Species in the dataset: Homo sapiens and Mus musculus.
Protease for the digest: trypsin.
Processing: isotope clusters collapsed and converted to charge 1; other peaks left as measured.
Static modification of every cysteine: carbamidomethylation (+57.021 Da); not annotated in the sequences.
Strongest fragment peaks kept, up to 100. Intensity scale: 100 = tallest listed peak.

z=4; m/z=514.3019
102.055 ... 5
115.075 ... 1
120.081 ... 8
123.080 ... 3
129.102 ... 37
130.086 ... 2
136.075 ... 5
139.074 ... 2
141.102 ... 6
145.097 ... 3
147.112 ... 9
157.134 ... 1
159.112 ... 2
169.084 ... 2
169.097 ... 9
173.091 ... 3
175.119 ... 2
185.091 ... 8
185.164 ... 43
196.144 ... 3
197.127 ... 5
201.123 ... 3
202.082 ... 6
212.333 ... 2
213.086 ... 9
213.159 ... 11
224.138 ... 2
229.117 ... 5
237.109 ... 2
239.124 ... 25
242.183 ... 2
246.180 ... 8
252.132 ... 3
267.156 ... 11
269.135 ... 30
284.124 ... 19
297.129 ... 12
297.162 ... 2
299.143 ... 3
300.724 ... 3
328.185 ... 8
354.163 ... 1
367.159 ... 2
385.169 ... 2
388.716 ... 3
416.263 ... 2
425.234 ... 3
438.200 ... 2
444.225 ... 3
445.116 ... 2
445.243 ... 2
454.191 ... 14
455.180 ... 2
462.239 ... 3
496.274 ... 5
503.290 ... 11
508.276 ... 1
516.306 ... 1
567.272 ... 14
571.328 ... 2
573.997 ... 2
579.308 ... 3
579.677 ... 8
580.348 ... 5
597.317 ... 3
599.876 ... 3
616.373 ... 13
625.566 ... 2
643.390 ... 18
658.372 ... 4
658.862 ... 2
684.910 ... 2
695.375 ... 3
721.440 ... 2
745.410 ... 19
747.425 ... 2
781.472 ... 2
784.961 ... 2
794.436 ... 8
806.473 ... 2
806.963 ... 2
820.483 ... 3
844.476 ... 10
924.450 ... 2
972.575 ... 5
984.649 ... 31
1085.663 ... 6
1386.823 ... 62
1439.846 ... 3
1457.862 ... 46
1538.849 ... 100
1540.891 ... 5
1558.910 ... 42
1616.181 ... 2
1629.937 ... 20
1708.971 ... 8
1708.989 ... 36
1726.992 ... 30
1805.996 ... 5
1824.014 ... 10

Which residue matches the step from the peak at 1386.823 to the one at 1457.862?
Between the peaks lies a gap of 71.039, matching alanine (A), for which the residue mass is 71.037.

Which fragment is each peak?
| m/z | ion |
|---|---|
| 129.102 | y1-18 |
| 130.086 | y1-17 |
| 141.102 | int. PA-28 |
| 145.097 | int. AT-28 |
| 147.112 | y1 |
| 169.097 | int. PA |
| 173.091 | int. AT |
| 185.091 | int. DP-28 |
| 185.164 | a2 |
| 201.123 | int. ID-28 |
| 213.086 | int. DP |
| 213.159 | b2 |
| 229.117 | int. ID |
| 242.183 | int. IK |
| 246.180 | y2 |
| 284.124 | int. DPA |
| 300.724 | y5^2 |
| 328.185 | b3 |
| 385.169 | int. DPAT |
| 425.234 | b4 |
| 496.274 | b5 |
| 579.308 | b6-18 |
| 597.317 | b6 |
| 599.876 | y10^2 |
| 643.390 | y11^2 |
| 684.910 | y12-18^2 |
| 806.473 | y15-18^2 |
| 806.963 | y15-17^2 |
| 984.649 | y8 |
| 1386.823 | y12 |
| 1439.846 | y13-18 |
| 1457.862 | y13 |
| 1540.891 | y14-18 |
| 1558.910 | y14 |
| 1629.937 | y15 |
| 1708.989 | y16-18 |
| 1726.992 | y16 |
| 1824.014 | y17-18 |

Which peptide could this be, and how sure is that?
VIDPATATSVDLRDIKIVK (99%)

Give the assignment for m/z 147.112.
The signal at m/z 147.112 corresponds to y1, namely the last residue (K), charge 1+.

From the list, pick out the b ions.
b2, b3, b4, b5 and b6.